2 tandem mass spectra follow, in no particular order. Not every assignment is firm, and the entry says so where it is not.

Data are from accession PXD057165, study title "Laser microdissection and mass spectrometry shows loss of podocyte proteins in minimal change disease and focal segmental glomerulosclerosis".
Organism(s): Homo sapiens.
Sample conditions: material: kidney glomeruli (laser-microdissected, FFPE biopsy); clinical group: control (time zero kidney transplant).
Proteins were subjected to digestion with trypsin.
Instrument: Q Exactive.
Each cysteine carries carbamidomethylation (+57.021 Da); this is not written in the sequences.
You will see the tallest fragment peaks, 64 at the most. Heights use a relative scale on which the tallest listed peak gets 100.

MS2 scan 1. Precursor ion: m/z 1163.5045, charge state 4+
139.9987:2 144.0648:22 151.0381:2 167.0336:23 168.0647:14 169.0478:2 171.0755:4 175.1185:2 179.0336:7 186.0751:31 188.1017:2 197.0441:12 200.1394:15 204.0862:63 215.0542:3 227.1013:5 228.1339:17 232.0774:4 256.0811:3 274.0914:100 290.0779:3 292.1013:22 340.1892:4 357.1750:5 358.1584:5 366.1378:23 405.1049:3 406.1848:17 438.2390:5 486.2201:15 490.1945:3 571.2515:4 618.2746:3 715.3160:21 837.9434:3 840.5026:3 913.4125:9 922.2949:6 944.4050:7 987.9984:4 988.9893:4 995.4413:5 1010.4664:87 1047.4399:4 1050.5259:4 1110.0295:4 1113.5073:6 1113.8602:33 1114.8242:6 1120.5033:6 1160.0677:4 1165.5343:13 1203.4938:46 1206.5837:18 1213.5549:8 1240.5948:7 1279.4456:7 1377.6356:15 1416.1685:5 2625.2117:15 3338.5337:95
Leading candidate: NLEEVEFCVEDKPGTHFTPVPPTPPDACR and O-linked sugar of composition HexNAc2Hex2NeuAc2 (+1312.455 Da), position not fixed by the fragments
Probability: 90%
Other possibilities: none found
Peak labels:
y1 175.1185
y3 406.1848
y5 618.2746
y6 715.3160
y6²⁺ 358.1584
y8 913.4125
y9 1010.4664
y11 1206.5837
y18²⁺ 987.9984
y20²⁺ 1110.0295
y23 2625.2117
y24²⁺ 1377.6356
b2 228.1339
b3 357.1750
b4 486.2201
b9 1120.5033
b21²⁺ 1213.5549
a2 200.1394
ox HexNAc fragment 144.0648
ox HexNAc-2H2O 168.0647
ox HexNAc-H2O 186.0751
ox HexNAc 204.0862
ox NeuAc-H2O 274.0914
ox NeuAc 292.1013
ox HexHexNAc 366.1378
Y0³⁺ 1113.5073
Y0 3338.5337

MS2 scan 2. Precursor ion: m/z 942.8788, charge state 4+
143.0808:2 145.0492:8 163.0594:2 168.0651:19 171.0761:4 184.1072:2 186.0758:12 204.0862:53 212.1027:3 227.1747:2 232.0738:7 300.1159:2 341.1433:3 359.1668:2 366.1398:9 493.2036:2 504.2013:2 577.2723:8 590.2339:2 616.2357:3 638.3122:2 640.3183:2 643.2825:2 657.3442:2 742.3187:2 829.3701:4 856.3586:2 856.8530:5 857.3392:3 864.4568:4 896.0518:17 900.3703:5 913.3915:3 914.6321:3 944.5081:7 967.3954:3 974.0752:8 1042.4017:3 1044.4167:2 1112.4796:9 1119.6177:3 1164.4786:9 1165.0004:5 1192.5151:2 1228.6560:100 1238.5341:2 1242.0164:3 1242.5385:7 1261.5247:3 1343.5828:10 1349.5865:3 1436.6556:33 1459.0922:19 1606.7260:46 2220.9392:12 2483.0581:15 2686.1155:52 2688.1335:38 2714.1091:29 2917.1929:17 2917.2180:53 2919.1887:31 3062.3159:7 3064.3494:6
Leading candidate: no reliable match